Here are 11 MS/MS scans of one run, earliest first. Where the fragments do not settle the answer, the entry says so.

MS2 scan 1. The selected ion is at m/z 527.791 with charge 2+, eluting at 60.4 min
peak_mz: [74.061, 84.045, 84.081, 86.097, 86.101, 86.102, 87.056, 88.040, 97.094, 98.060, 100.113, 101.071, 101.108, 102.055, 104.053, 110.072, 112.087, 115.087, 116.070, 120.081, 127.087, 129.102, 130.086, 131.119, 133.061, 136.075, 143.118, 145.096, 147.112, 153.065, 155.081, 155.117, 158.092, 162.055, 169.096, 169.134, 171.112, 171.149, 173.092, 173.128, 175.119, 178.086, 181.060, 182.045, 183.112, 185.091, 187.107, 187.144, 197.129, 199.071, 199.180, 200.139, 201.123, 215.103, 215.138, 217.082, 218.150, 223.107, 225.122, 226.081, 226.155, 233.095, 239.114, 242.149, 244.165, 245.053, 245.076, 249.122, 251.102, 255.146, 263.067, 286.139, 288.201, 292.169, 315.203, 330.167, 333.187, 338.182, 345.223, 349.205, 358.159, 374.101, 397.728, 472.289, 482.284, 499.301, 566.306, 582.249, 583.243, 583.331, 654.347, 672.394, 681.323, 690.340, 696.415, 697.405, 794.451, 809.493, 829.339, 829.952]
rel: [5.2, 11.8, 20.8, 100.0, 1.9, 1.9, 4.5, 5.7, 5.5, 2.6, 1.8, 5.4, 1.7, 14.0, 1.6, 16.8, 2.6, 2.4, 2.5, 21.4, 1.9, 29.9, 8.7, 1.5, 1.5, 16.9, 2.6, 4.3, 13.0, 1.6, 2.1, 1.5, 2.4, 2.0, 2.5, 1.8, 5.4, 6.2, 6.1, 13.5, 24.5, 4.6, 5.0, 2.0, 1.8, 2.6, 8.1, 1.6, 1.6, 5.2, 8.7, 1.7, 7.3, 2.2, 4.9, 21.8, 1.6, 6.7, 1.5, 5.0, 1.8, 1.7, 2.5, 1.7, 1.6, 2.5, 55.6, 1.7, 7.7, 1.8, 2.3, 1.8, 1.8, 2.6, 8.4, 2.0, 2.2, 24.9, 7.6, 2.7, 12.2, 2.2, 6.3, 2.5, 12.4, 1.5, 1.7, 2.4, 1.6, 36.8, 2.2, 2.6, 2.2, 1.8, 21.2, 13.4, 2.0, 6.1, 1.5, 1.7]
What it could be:
- DELITHGLR via the M+1 peak, 0.99
Interpreted peaks: 74.06 is imm. T, 84.05 is imm. E-H2O, 86.10 is imm. L/I, 88.04 is a1, 102.06 is imm. E, 110.07 is imm. H, 112.09 is imm. R-NH3, 143.12 is int GL-CO, 158.09 is y1-NH3, 171.11 is int GL, 175.12 is y1, 187.14 is int IT-CO, 197.13 is int IT-H2O, 215.14 is int IT, 217.08 is a2, 239.11 is int TH, 245.08 is b2, 288.20 is y2, 292.17 is y5(2+), 330.17 is a3, 345.22 is y3, 358.16 is b3, 482.28 is y4, 566.31 is y5-NH3, 583.33 is y5, 696.42 is y6, 809.49 is y7

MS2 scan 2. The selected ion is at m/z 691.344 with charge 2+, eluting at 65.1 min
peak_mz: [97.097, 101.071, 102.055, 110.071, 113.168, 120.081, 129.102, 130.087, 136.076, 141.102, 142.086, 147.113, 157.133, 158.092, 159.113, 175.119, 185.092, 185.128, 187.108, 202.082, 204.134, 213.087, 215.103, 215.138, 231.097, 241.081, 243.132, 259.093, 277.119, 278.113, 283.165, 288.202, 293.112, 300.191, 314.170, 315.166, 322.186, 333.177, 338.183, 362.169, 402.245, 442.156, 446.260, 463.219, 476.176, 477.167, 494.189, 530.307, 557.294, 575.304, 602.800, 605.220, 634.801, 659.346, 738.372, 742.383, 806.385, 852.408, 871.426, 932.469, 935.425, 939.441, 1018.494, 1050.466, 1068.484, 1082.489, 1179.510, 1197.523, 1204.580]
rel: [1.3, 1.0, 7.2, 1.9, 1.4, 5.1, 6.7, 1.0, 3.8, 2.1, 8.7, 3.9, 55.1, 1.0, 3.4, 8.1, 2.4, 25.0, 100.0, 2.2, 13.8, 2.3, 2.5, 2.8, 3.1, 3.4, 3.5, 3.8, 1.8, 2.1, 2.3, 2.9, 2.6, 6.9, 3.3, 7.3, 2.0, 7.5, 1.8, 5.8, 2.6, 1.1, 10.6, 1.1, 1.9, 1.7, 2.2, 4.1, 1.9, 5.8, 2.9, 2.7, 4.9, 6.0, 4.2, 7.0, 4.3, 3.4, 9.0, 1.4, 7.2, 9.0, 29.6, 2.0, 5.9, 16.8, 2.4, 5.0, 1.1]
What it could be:
- IK[Carboxymethyl]FEM[Oxidation]EQNLR, 0.75
Interpreted peaks: 101.07 is imm. Q, 102.06 is imm. E, 120.08 is imm. F, 158.09 is y1-NH3, 175.12 is y1, 283.17 is b2-NH3, 288.20 is y2, 300.19 is b2, 362.17 is b5(2+), 402.25 is y3, 530.31 is y4, 602.80 is y9-CH4SO(2+), 634.80 is y9(2+), 659.35 is y5, 742.38 is y6-CH4SO, 806.39 is y6, 871.43 is y7-CH4SO, 935.43 is y7, 1018.49 is y8-CH4SO, 1082.49 is y8

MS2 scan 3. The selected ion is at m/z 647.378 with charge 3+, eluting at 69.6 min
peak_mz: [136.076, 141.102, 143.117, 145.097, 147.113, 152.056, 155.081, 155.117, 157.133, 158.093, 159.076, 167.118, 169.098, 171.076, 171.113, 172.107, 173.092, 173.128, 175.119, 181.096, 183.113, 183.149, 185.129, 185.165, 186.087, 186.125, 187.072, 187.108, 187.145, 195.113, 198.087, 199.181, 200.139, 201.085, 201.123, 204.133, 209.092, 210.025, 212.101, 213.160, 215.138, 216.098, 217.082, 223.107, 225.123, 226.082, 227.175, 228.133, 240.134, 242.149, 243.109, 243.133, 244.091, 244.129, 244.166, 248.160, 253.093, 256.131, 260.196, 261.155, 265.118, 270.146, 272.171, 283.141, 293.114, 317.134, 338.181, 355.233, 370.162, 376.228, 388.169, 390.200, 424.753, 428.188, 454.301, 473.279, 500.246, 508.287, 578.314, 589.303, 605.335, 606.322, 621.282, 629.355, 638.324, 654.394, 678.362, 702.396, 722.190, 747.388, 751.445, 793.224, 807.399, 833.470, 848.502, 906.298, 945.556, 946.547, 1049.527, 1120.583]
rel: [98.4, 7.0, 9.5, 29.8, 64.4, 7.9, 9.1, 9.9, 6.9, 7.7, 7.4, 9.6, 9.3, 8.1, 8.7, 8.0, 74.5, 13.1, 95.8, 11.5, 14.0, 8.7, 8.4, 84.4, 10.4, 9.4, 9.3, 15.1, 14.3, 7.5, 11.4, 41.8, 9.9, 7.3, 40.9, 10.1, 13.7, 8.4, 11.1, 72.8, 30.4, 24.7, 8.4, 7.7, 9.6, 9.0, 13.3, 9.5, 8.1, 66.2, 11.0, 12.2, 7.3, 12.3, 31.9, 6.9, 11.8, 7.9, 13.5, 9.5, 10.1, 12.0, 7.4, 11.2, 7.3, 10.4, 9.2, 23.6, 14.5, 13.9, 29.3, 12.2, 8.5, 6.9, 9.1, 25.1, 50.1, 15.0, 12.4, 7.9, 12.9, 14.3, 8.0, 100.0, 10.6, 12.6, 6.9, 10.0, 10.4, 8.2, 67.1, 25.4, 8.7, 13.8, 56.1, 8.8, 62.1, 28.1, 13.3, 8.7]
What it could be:
- VLLQIQGQNPPPPGQKPK via the M+1 peak, 0.90
Interpreted peaks: 147.11 is y1, 185.17 is a2, 213.16 is b2, 242.15 is y4-NH3(2+), 244.17 is y2, 283.14 is int PGQ, 355.23 is y3-NH3, 376.23 is y7(2+), 424.75 is y8(2+), 428.19 is int QGQN, 454.30 is b4, 473.28 is y9(2+), 508.29 is int PPGQK, 654.39 is y6, 678.36 is y13-NH3(2+), 751.45 is y7, 848.50 is y8, 945.56 is y9

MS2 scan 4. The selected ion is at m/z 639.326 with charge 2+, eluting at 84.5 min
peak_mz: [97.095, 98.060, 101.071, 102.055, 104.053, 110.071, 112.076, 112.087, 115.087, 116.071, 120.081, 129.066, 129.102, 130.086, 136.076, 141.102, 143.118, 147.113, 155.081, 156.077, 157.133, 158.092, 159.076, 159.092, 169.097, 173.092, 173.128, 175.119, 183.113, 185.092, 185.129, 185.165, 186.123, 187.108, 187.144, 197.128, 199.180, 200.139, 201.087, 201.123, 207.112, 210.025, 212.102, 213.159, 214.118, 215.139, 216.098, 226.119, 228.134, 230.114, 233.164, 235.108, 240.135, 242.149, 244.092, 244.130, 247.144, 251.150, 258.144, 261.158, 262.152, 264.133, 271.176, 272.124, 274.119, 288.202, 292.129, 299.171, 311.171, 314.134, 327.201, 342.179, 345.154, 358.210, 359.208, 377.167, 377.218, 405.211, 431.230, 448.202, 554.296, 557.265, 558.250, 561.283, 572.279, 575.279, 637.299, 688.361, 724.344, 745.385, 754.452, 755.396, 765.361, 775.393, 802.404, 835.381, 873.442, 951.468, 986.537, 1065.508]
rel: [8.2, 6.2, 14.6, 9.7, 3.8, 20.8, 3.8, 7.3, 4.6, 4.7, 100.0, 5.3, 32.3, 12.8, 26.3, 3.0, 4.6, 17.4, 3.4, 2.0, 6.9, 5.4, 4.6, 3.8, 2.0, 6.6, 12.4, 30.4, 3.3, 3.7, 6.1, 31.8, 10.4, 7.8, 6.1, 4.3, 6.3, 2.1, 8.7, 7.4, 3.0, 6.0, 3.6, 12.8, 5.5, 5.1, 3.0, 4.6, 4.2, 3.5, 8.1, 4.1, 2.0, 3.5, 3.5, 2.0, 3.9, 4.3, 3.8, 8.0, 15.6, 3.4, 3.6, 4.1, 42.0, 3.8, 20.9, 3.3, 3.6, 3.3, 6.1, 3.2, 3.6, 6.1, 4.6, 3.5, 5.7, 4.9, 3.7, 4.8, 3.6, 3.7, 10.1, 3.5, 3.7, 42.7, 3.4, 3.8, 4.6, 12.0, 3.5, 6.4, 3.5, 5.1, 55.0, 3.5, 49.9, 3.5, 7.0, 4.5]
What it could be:
- KAYLDPGGAMPR via the M+2 peak, 0.40
Interpreted peaks: 104.05 is imm. M, 112.09 is imm. R-NH3, 136.08 is imm. Y, 158.09 is y1-NH3, 175.12 is y1, 183.11 is b2-NH3, 200.14 is b2, 212.10 is int PGG, 688.36 is b6, 745.39 is b7, 802.40 is b8, 873.44 is b9

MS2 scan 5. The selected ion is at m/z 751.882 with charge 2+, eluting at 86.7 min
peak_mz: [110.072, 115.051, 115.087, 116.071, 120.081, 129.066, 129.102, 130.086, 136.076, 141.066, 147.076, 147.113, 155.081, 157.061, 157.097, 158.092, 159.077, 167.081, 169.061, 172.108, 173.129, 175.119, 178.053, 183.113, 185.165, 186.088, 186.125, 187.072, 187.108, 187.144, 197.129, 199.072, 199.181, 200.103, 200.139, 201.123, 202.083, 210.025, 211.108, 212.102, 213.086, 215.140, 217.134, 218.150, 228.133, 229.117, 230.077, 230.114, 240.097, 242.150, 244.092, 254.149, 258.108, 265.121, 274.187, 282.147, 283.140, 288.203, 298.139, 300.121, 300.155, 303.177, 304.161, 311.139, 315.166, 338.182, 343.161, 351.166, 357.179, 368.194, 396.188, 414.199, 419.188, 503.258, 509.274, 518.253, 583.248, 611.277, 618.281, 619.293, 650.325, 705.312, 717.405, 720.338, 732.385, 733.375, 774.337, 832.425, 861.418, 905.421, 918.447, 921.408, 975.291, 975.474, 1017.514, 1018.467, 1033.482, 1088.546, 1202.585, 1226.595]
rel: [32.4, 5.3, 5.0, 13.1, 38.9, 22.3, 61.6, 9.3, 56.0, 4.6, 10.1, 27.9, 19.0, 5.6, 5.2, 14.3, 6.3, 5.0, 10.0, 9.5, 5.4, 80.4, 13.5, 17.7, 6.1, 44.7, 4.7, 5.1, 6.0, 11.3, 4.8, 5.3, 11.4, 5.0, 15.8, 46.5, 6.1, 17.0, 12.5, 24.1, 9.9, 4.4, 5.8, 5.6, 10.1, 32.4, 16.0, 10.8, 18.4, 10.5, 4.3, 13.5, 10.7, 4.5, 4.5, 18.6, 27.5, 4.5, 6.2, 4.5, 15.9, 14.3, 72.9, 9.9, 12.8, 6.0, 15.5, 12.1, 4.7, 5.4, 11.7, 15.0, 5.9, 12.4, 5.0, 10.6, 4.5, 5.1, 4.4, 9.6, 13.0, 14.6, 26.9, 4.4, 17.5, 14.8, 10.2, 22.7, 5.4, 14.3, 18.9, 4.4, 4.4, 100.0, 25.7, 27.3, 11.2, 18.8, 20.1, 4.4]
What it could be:
- EVANIGGELTVDER via the M+1 peak, 0.99
Interpreted peaks: 158.09 is y1-NH3, 175.12 is y1, 201.12 is a2, 211.11 is b2-H2O, 228.13 is int IGG, 229.12 is b2, 244.09 is int GGE, 282.15 is b3-H2O, 300.16 is b3, 304.16 is y2, 396.19 is b4-H2O, 414.20 is b4, 419.19 is y3, 509.27 is b5-H2O, 518.25 is y4, 619.29 is y5, 732.39 is y6, 861.42 is y7, 918.45 is y8, 975.47 is y9, 1088.55 is y10, 1202.59 is y11

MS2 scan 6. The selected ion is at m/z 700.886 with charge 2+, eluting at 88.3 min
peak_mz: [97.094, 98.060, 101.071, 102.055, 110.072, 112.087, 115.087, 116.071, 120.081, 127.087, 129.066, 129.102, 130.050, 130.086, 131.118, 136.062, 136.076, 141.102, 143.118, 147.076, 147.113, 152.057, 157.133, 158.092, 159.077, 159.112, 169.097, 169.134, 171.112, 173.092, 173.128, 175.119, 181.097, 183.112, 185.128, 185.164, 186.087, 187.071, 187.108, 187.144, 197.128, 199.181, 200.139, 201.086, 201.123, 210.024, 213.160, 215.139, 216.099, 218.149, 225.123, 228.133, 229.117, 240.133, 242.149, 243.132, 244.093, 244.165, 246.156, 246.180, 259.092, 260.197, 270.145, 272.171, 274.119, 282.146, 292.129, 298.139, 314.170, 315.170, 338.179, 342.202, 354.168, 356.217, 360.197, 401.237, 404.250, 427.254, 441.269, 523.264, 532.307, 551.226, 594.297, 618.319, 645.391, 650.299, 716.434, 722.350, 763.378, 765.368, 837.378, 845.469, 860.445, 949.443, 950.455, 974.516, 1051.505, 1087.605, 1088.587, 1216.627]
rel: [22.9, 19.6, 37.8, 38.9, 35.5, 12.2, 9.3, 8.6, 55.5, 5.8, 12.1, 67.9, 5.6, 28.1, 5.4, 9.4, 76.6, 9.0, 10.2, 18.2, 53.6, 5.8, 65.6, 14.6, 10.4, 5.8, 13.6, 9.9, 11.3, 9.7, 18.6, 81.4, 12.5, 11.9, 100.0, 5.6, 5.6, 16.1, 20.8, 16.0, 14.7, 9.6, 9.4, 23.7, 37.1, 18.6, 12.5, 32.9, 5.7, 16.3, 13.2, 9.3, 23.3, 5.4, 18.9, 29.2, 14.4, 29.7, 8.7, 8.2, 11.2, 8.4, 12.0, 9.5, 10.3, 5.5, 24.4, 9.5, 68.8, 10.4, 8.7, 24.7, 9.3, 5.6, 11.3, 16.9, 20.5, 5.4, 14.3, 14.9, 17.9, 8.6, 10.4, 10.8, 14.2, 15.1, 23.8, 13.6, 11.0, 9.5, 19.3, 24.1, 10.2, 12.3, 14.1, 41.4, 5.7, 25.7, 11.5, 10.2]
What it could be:
- LAELEEALQK[Carboxymethyl]AK, 0.75
Interpreted peaks: 101.07 is imm. Q, 102.06 is imm. E, 129.10 is y1-H2O, 130.09 is y1-NH3, 147.11 is y1, 157.13 is a2, 185.13 is b2, 200.14 is y2-H2O, 201.12 is y2-NH3, 218.15 is y2, 314.17 is b3, 404.25 is y3, 427.25 is b4, 532.31 is y4, 645.39 is y5, 716.43 is y6, 845.47 is y7, 974.52 is y8, 1087.61 is y9, 1216.63 is y10

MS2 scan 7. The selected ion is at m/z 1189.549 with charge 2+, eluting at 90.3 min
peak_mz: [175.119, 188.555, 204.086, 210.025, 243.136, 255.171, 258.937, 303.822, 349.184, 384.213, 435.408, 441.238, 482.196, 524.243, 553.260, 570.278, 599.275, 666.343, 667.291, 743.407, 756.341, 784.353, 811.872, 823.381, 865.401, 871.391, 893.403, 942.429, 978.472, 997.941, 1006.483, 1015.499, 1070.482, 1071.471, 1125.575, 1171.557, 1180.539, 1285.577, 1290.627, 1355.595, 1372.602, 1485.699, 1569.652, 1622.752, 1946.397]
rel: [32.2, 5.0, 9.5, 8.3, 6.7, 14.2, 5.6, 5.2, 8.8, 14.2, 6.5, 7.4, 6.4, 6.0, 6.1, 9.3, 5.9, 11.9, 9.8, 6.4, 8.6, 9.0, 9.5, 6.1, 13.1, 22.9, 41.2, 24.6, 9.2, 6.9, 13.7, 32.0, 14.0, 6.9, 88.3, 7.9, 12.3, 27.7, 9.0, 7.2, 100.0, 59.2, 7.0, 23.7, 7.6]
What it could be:
- [Formyl]-LLEGEDAHLSSQQASGQSYSSR, 0.90
Interpreted peaks: 175.12 is y1, 243.14 is int LE, 255.17 is b2, 349.18 is y3, 384.21 is b3, 441.24 is b4, 570.28 is b5, 599.28 is y5, 667.29 is b6-H2O, 756.34 is b7, 784.35 is y7, 811.87 is y15(2+), 865.40 is a8, 871.39 is y8, 893.40 is b8, 942.43 is y9, 997.94 is y19(2+), 1006.48 is b9, 1070.48 is y10, 1180.54 is b11, 1285.58 is y12, 1355.60 is y13-NH3, 1372.60 is y13, 1485.70 is y14, 1622.75 is y15

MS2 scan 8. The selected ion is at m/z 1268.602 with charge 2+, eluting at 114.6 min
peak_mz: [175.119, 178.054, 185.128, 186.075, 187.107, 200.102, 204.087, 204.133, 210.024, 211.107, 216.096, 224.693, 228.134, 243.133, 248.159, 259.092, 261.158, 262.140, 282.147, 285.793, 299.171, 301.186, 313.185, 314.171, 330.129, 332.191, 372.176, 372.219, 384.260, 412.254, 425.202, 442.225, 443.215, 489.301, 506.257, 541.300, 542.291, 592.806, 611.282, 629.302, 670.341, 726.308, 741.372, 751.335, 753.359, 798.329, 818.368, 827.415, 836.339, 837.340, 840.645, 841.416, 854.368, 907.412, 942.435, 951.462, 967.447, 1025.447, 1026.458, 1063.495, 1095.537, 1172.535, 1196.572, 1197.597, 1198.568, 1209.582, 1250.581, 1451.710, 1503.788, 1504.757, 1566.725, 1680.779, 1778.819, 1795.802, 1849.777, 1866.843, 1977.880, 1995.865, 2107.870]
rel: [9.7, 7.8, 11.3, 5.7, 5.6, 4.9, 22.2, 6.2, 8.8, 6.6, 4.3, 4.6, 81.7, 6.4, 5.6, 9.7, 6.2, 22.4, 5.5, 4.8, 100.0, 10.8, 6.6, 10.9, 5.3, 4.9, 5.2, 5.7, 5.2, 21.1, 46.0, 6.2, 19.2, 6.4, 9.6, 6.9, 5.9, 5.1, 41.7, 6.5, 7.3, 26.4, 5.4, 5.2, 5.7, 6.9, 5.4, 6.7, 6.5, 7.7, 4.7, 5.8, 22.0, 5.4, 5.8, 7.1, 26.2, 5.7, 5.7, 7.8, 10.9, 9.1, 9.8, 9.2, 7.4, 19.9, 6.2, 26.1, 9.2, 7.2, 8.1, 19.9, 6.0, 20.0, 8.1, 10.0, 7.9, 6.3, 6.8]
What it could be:
- VQALEEAN[Deamidated]NDLENKIQDWYDK, 0.95
Interpreted peaks: 185.13 is int AL, 200.10 is int QA, 211.11 is b2-NH3, 228.13 is b2, 243.13 is int LE, 259.09 is int EE, 262.14 is y2, 282.15 is b3-NH3, 299.17 is b3, 313.19 is int QAL, 314.17 is int ALE, 330.13 is int EEA, 372.18 is int LEE, 384.26 is a4, 412.25 is b4, 425.20 is y3, 442.23 is int QALE, 443.22 is int ALEE, 541.30 is b5, 611.28 is y4, 670.34 is b6, 726.31 is y5, 741.37 is b7, 837.34 is y6-NH3, 854.37 is y6, 967.45 is y7, 1095.54 is y8, 1198.57 is b11, 1209.58 is y9, 1451.71 is y11, 1566.73 is y12, 1680.78 is y13, 1795.80 is y14, 1866.84 is y15, 1977.88 is y16-H2O, 1995.87 is y16, 2107.87 is y17-NH3

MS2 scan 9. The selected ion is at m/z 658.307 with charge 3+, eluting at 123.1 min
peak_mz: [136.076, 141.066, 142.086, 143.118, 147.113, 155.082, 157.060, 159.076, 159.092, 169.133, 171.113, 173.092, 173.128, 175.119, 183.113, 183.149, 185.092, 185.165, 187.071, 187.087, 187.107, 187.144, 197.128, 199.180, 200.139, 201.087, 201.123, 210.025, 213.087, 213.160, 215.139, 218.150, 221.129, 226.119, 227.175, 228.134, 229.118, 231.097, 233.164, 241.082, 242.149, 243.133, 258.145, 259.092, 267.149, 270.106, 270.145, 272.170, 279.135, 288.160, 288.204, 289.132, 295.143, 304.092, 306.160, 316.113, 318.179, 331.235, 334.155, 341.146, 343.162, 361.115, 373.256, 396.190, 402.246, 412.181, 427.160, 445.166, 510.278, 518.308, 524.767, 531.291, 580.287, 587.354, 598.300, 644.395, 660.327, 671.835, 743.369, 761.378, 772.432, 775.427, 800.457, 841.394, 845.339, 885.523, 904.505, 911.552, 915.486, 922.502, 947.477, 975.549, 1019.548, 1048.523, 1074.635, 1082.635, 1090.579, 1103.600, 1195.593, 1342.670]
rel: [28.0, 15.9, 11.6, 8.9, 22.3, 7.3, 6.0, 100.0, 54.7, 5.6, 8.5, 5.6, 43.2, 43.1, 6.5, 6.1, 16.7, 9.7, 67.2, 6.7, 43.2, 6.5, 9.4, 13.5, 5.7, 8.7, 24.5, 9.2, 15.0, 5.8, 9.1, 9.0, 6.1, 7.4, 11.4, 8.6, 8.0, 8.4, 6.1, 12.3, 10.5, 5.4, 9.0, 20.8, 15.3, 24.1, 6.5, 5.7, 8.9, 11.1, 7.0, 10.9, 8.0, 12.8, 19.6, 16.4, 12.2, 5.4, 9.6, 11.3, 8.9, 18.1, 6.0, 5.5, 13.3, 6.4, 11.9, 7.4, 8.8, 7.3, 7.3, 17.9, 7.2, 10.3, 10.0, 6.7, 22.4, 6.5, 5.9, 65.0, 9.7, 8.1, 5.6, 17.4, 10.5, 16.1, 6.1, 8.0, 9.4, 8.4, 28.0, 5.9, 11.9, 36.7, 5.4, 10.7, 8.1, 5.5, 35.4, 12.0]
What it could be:
- DAEEWFFTK[Carboxymethyl]TEELNR, 0.75
Interpreted peaks: 159.08 is a2, 159.09 is imm. W, 175.12 is y1, 187.07 is b2, 316.11 is b3, 396.19 is int FFT, 402.25 is y3, 524.77 is y8(2+), 531.29 is y4, 598.30 is y9(2+), 660.33 is y5, 671.84 is y10(2+), 743.37 is y6-H2O, 761.38 is y6, 947.48 is y7, 1048.52 is y8, 1195.59 is y9, 1342.67 is y10

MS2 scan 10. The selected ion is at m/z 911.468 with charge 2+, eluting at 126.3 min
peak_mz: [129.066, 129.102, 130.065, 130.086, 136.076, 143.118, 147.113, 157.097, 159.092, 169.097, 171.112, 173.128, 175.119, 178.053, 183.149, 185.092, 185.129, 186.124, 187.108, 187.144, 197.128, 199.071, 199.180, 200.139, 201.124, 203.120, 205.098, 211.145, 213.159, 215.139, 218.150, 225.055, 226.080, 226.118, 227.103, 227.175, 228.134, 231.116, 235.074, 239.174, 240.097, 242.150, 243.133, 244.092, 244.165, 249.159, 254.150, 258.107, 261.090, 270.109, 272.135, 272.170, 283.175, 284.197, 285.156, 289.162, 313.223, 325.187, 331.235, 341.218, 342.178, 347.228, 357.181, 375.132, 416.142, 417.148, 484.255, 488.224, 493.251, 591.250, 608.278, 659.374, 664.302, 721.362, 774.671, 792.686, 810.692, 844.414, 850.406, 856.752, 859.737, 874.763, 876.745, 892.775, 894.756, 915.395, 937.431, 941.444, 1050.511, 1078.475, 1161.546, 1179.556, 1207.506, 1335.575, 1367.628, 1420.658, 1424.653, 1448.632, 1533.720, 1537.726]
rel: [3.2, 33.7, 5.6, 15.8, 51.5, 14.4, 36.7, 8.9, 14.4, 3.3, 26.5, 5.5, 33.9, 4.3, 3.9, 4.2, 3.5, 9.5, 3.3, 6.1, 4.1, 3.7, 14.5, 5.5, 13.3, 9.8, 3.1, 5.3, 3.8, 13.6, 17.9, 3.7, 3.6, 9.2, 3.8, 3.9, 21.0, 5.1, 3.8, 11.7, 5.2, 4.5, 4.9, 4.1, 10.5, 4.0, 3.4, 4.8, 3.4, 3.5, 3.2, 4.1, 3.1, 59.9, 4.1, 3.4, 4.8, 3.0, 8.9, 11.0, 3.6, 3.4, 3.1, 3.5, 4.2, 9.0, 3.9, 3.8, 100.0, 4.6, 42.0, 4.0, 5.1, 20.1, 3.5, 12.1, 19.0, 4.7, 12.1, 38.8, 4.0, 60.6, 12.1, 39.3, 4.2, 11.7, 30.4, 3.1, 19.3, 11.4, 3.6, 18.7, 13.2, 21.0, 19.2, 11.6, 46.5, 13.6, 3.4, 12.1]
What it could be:
- GLIIGGMELSEIDGFNR via the M+1 peak, 0.99
Interpreted peaks: 143.12 is a2, 171.11 is b2, 175.12 is y1, 228.13 is int IGG, 272.14 is y2-NH3, 284.20 is b3, 289.16 is y2, 341.22 is int IIGG, 375.13 is int GGME, 493.25 is y4, 591.25 is y5-NH3, 608.28 is y5, 721.36 is y6, 850.41 is y7, 937.43 is y8, 1050.51 is y9, 1161.55 is y10-H2O, 1179.56 is y10, 1367.63 is y12, 1424.65 is y13, 1537.73 is y14

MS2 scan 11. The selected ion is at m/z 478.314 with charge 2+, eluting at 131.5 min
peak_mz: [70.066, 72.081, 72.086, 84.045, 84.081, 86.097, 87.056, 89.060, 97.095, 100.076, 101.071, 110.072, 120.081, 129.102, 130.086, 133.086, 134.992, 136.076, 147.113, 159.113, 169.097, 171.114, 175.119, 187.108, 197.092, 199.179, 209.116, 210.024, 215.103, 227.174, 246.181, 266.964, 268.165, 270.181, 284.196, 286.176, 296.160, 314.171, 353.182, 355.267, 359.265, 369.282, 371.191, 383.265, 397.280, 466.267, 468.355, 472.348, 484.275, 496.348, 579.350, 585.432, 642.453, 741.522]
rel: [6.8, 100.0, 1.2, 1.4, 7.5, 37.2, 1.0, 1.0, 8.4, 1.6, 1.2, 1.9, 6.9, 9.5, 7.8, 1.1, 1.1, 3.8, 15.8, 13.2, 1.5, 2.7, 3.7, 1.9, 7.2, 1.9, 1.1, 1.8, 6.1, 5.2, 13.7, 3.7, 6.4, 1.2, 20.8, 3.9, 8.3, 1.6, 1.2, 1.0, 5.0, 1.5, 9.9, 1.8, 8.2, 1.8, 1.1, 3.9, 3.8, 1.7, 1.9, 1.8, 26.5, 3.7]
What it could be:
- [Formyl]-VSVGLLLVK, 0.75
- VS[Formyl]VGLLLVK, 0.10
The peaks do not settle the modification site.
Interpreted peaks (top candidate): 72.08 is imm. V, 84.08 is imm. K-NH3, 86.10 is imm. L/I, 100.08 is a1, 129.10 is y1-H2O, 130.09 is y1-NH3, 147.11 is y1, 171.11 is int GL, 187.11 is a2, 197.09 is b2-H2O, 199.18 is int LL-CO, 215.10 is b2, 227.17 is int LL, 246.18 is y2, 270.18 is int VGL, 284.20 is int GLL, 286.18 is a3, 296.16 is b3-H2O, 314.17 is b3, 353.18 is b4-H2O, 359.27 is y3, 371.19 is b4, 383.27 is int VGLL, 397.28 is int GLLL, 466.27 is b5-H2O, 472.35 is y4, 484.28 is b5, 579.35 is b6-H2O, 585.43 is y5, 642.45 is y6, 741.52 is y7

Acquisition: Proteomic analysis of residues from an archaeological Ptolemaic Egyptian vase, to identify the ingredients of a ritual drink, alongside ancient DNA, metabolomics and synchrotron analyses. A single pulverized vase sample was processed by two preparations: direct peptide extraction and SDS protein digestion. Pulverized pottery (25 mg) extracted with TEAB, 50% acetonitrile and acetonitrile, then C18 desalted; or digested with trypsin on S-Trap after 5% SDS lysis. LC-MS/MS on a Q Exactive Plus. Sample details: material: archaeological vase residue (pulverized pottery); extract: SDS digest with trypsin (S-Trap). Digest: trypsin. Fragmentation was carried out by HCD, with Q Exactive Plus as the instrument.